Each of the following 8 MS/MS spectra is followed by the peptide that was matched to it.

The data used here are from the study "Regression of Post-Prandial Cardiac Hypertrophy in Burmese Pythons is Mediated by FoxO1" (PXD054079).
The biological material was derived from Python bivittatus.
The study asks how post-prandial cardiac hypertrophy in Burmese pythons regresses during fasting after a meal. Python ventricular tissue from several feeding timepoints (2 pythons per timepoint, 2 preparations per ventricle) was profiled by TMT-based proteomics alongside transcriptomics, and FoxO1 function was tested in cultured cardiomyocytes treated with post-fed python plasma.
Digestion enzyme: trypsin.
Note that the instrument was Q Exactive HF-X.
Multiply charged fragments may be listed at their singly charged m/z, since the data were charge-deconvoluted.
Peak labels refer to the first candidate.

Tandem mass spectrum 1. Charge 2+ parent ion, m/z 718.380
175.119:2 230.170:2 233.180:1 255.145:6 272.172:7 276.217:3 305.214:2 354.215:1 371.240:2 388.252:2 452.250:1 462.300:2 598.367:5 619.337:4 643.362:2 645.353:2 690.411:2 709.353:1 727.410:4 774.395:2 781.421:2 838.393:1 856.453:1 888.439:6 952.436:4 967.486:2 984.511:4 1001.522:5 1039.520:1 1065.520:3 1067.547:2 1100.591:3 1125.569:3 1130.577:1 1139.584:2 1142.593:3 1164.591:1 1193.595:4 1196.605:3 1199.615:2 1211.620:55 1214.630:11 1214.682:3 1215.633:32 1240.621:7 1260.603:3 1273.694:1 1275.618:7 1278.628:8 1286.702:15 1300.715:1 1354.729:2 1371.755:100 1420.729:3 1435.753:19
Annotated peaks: 175.119 is y(1) +R; 272.172 is y(2) +P; 371.240 is y(3) +V; 598.367 is y(5) +NI; 727.410 is y(6) +E; 856.453 is y(7) +E; 984.511 is y(8) +Q; 452.250 is b(1) +(tmtpro)-M(ox); 709.353 is b(3) +QE; 838.393 is b(4) +E; 952.436 is b(5) +N; 1065.520 is b(6) +I; 1164.591 is b(7) +V; 255.145 is y(2)-17; 354.215 is y(3)-17; 967.486 is y(8)-17; 645.353 is b(3)-64; 774.395 is b(4)-64; 888.439 is b(5)-64; 1001.522 is b(6)-64; 1100.591 is b(7)-64; 1435.753 is parent; 305.214 is cleaved tag
Rank 1: (tmtpro)-M(ox)QEENIVPR
Match probability: 90%
Other candidates: -

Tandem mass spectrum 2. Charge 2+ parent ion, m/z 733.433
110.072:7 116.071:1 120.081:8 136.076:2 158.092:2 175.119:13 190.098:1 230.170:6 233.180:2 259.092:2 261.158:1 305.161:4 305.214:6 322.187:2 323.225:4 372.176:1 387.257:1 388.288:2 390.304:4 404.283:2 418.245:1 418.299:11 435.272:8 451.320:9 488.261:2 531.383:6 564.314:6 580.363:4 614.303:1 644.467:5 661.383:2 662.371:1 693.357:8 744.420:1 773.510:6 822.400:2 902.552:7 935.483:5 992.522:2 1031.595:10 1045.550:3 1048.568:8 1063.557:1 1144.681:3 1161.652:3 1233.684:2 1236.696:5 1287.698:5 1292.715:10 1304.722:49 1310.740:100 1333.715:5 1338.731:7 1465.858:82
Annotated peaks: 175.119 is y(1) +R; 322.187 is y(2) +F; 435.272 is y(3) +L; 564.314 is y(4) +E; 693.357 is y(5) +E; 822.400 is y(6) +E; 935.483 is y(7) +L; 1048.568 is y(8) +L; 418.299 is b(1) +(tmtpro)-L; 531.383 is b(2) +L; 644.467 is b(3) +L; 773.510 is b(4) +E; 902.552 is b(5) +E; 1031.595 is b(6) +E; 1144.681 is b(7) +L; 158.092 is y(1)-17; 305.161 is y(2)-17; 418.245 is y(3)-17; 390.304 is a(1); 1465.858 is parent; 372.176 is internal LEE; 120.081 is imm(F); 305.214 is cleaved tag
Rank 1: (tmtpro)-LLLEEELFR
Match probability: 99%
Other candidates: -

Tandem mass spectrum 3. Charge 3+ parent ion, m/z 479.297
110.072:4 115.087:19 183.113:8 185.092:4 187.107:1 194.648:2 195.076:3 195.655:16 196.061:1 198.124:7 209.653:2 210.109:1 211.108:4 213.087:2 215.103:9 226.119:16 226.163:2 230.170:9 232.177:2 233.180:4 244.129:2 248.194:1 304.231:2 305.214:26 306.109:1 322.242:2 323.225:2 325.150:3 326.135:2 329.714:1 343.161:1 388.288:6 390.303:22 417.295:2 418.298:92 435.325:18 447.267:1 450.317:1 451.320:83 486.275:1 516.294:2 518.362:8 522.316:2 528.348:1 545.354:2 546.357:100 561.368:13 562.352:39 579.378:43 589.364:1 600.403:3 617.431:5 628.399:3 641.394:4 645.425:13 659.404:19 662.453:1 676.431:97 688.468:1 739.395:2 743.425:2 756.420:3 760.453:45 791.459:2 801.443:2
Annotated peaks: 451.320 is y(1) +K(tmtpro); 226.163 is y(1)^2; 579.378 is y(2) +Q; 676.431 is y(3) +P; 791.459 is y(4) +D; 418.298 is b(1) +(tmtpro)-I; 546.357 is b(2) +Q; 645.425 is b(3) +V; 760.453 is b(4) +D; 561.368 is y(2)-18; 562.352 is y(2)-17; 659.404 is y(3)-17; 528.348 is b(2)-18; 628.399 is b(3)-17; 743.425 is b(4)-17; 390.303 is a(1); 518.362 is a(2); 617.431 is a(3); 185.092 is internal DP-28; 187.107 is internal VD-28; 198.124 is internal PQ-28; 213.087 is internal DP; 215.103 is internal VD; 226.119 is internal PQ; 343.161 is internal QVD; 305.214 is cleaved tag
Rank 1: (tmtpro)-IQVDPQK(tmtpro)
Match probability: 99%
Other candidates: -

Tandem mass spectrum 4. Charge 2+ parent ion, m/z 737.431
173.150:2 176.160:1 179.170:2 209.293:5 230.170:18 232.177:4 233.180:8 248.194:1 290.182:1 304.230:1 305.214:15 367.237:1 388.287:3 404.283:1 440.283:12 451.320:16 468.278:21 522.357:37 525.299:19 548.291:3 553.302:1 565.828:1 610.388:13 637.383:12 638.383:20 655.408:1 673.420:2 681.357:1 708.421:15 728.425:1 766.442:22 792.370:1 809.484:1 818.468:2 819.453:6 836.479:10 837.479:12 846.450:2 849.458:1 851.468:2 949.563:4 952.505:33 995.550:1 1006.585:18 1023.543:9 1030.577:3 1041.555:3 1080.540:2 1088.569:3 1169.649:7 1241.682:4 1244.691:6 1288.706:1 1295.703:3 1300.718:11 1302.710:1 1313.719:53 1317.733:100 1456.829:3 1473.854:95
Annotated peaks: 451.320 is y(1) +K(tmtpro); 522.357 is y(2) +A; 637.383 is y(3) +D; 708.421 is y(4) +A; 836.479 is y(5) +Q; 949.563 is y(6) +I; 1006.585 is y(7) +G; 468.278 is b(1) +(tmtpro)-Y; 525.299 is b(2) +G; 638.383 is b(3) +I; 766.442 is b(4) +Q; 837.479 is b(5) +A; 952.505 is b(6) +D; 1023.543 is b(7) +A; 818.468 is y(5)-18; 440.283 is a(1); 610.388 is a(3); 809.484 is a(5); 995.550 is a(7); 728.425 is parent-18^2; 1473.854 is parent; 305.214 is cleaved tag
Rank 1: (tmtpro)-YGIQADAK(tmtpro)
Match probability: 99%
Other candidates: -

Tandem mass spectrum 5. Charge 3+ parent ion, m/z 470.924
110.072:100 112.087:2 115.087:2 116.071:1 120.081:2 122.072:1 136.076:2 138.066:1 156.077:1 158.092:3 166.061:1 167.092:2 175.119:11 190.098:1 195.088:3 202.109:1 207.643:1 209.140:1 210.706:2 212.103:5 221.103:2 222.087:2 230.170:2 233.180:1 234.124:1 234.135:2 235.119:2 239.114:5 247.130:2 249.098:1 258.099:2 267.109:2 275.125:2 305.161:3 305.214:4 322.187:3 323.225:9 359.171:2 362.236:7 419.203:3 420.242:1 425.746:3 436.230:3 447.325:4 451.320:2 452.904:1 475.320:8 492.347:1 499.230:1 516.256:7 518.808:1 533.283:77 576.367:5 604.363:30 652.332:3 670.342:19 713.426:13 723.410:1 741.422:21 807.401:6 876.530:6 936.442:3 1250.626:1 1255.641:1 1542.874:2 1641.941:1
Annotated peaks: 175.119 is y(1) +R; 322.187 is y(2) +F; 436.230 is y(3) +N; 533.283 is y(4) +P; 670.342 is y(5) +H; 807.401 is y(6) +H; 936.442 is y(7) +E; 362.236 is b(1) +(tmtpro)-G; 475.320 is b(2) +I; 604.363 is b(3) +E; 741.422 is b(4) +H; 158.092 is y(1)-17; 305.161 is y(2)-17; 419.203 is y(3)-17; 516.256 is y(4)-17; 723.410 is b(4)-18; 447.325 is a(2); 576.367 is a(3); 713.426 is a(4); 212.103 is internal PN; 235.119 is internal HP; 239.114 is internal EH-28; 247.130 is internal HH-28; 249.098 is internal EH-18; 267.109 is internal EH; 275.125 is internal HH; 359.171 is internal PNF; 110.072 is imm(H); 112.087 is imm(R-17); 120.081 is imm(F); 305.214 is cleaved tag
Rank 1: (tmtpro)-GIEHHPNFR
Match probability: 99%
Other candidates: -

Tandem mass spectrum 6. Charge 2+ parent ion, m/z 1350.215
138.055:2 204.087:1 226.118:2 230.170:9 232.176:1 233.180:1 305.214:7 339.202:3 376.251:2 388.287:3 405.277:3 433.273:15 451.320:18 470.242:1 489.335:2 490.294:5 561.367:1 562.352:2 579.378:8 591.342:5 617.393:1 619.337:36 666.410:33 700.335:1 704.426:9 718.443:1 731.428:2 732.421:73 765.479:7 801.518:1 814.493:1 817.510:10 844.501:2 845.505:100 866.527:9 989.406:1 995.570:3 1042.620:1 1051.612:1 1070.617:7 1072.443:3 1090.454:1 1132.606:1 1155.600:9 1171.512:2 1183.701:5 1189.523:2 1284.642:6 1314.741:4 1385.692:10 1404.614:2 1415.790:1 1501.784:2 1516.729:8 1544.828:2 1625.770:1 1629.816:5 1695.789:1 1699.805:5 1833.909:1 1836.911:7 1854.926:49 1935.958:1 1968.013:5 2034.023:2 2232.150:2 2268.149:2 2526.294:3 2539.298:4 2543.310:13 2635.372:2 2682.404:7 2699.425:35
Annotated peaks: 451.320 is y(1) +K(tmtpro); 579.378 is y(2) +Q; 666.410 is y(3) +S; 765.479 is y(4) +V; 866.527 is y(5) +T; 995.570 is y(6) +E; 1155.600 is y(7) +C(cam); 1284.642 is y(8) +E; 1385.692 is y(9) +T; 1516.729 is y(10) +M; 1629.816 is y(11) +L; 1854.926 is y(13) +PQ; 1968.013 is y(14) +I; 433.273 is b(1) +(tmtpro)-Q; 490.294 is b(2) +G; 619.337 is b(3) +E; 732.421 is b(4) +I; 845.505 is b(5) +I; 1070.617 is b(7) +PQ; 1183.701 is b(8) +L; 1314.741 is b(9) +M; 1415.790 is b(10) +T; 1544.828 is b(11) +E; 1833.909 is b(13) +C(cam)E; 2034.023 is b(15) +TV; 561.367 is y(2)-18; 562.352 is y(2)-17; 1836.911 is y(13)-18; 405.277 is a(1); 591.342 is a(3); 704.426 is a(4); 817.510 is a(5); 1042.620 is a(7); 2699.425 is parent; 226.118 is internal PQ; 339.202 is internal IPQ; 470.242 is internal PQLM; 700.335 is internal PQLMTE; 305.214 is cleaved tag
Rank 1: (tmtpro)-QGEIIPQLMTEC(cam)ETVSQK(tmtpro)
Match probability: 99%
Other candidates: -

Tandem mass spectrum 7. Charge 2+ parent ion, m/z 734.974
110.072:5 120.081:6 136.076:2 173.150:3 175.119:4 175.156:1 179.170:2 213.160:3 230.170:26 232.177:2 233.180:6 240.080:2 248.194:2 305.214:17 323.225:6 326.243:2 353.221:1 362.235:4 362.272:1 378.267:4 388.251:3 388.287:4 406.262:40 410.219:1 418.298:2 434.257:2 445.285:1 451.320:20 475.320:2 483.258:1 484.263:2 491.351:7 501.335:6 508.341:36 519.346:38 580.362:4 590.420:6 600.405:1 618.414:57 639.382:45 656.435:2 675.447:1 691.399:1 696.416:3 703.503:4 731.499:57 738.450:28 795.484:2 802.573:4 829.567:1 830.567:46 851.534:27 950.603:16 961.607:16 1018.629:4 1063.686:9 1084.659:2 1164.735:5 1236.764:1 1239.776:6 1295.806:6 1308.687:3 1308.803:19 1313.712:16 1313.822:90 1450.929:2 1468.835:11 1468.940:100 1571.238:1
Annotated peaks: 451.320 is y(1) +K(tmtpro); 508.341 is y(2) +G; 639.382 is y(3) +M; 738.450 is y(4) +V; 851.534 is y(5) +L; 950.603 is y(6) +V; 1063.686 is y(7) +I; 406.262 is b(1) +(tmtpro)-T; 519.346 is b(2) +I; 618.414 is b(3) +V; 731.499 is b(4) +L; 830.567 is b(5) +V; 961.607 is b(6) +M; 1018.629 is b(7) +G; 501.335 is b(2)-18; 600.405 is b(3)-18; 378.267 is a(1); 491.351 is a(2); 590.420 is a(3); 703.503 is a(4); 802.573 is a(5); 1468.940 is parent; 213.160 is internal IV; 326.243 is internal IVL; 305.214 is cleaved tag
Rank 1: (tmtpro)-TIVLVMGK(tmtpro)
Match probability: 99%
Other candidates: -

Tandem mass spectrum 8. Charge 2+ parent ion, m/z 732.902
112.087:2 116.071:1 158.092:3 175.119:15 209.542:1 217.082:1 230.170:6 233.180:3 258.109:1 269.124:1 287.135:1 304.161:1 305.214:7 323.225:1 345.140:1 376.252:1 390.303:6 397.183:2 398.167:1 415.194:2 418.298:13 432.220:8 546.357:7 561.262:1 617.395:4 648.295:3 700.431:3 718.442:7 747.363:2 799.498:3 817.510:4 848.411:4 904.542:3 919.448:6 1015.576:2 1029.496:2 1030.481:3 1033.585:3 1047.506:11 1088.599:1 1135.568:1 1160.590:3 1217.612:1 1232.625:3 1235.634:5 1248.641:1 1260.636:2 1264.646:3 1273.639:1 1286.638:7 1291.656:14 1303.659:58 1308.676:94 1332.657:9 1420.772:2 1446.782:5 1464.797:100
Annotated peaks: 175.119 is y(1) +R; 304.161 is y(2) +E; 432.220 is y(3) +Q; 561.262 is y(4) +E; 648.295 is y(5) +S; 747.363 is y(6) +V; 848.411 is y(7) +T; 919.448 is y(8) +A; 1047.506 is y(9) +Q; 418.298 is b(1) +(tmtpro)-L; 546.357 is b(2) +Q; 617.395 is b(3) +A; 718.442 is b(4) +T; 817.510 is b(5) +V; 904.542 is b(6) +S; 1033.585 is b(7) +E; 158.092 is y(1)-17; 287.135 is y(2)-17; 415.194 is y(3)-17; 1029.496 is y(9)-18; 1030.481 is y(9)-17; 700.431 is b(4)-18; 799.498 is b(5)-18; 1015.576 is b(7)-18; 390.303 is a(1); 1464.797 is parent; 345.140 is internal SEQ; 112.087 is imm(R-17); 305.214 is cleaved tag
Rank 1: (tmtpro)-LQATVSEQER
Match probability: 99%
Other candidates: -